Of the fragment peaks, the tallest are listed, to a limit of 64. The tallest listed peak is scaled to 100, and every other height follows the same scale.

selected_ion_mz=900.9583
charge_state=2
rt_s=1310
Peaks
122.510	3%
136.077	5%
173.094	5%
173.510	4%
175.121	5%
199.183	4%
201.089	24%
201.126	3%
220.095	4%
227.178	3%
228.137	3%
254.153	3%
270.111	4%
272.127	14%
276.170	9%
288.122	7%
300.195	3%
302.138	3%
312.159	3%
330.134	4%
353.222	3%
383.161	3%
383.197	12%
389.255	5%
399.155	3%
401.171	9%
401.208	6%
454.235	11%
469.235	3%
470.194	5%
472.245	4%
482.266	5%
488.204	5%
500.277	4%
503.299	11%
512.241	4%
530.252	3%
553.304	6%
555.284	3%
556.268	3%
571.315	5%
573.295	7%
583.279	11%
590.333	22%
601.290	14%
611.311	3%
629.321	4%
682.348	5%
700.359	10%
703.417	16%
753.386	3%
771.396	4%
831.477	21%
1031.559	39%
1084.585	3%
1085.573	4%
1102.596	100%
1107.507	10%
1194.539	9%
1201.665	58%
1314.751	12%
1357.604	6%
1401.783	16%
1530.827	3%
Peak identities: none
Possible peptides: unassigned
Neutral mass: 1799.902 Da

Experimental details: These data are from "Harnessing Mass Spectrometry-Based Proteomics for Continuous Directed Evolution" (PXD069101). Organism(s): Saccharomyces cerevisiae. The protease used was trypsin. The method of fragmentation was HCD.